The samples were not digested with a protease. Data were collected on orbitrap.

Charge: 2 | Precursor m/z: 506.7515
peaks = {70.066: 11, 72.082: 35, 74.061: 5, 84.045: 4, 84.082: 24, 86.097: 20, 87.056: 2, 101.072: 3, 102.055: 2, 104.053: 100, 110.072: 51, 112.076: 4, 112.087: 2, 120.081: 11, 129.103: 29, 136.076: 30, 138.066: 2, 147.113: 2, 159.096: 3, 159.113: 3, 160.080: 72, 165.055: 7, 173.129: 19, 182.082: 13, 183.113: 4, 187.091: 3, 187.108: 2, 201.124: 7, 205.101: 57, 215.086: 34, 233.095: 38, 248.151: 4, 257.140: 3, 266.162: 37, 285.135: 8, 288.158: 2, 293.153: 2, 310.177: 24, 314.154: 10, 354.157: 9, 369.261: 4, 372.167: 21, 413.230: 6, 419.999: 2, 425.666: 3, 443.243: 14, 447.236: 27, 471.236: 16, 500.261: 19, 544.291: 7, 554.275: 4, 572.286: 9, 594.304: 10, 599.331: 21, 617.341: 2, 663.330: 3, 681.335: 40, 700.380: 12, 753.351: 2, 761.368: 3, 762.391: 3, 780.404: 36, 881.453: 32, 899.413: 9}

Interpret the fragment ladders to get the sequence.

The precursor sits at m/z 506.7515 with charge 2+, so the neutral mass is 1011.488 Da.

y ions read from the C-terminal end; the starting point is water plus a proton (19.018):
y1 182.082: +163.064 = Y
y2 310.177: +128.095 = K
y3 447.236: +137.059 = H
y4 594.304: +147.068 = F
y5 681.335: +87.031 = S
y6 780.404: +99.069 = V
y7 881.453: +101.049 = T
Last y -> MH+ (whole peptide): 131.04 = M

The match is MTVSFHKY (calculated mass 1011.485 Da).

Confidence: almost certain
Assignments: {"72.082": "V immonium", "74.061": "T immonium", "84.082": "K-NH3 immonium", "104.053": "M immonium", "110.072": "H immonium", "120.081": "F immonium", "136.076": "Y immonium", "159.113": "internal-VS-CO", "173.129": "internal-TV-CO", "182.082": "y1", "183.113": "internal-TV-H2O", "187.108": "internal-VS", "201.124": "internal-TV", "205.101": "a2", "215.086": "b2-H2O", "233.095": "b2", "257.140": "internal-FH-CO", "266.162": "internal-HK", "285.135": "internal-FH", "288.158": "internal-TVS", "293.153": "y2-NH3", "310.177": "y2", "314.154": "b3-H2O", "354.157": "internal-SFH-H2O", "372.167": "internal-SFH", "413.230": "internal-FHK", "447.236": "y3", "471.236": "internal-VSFH", "500.261": "internal-SFHK", "594.304": "y4", "663.330": "y5-H2O", "681.335": "y5", "762.391": "y6-H2O", "780.404": "y6", "881.453": "y7"}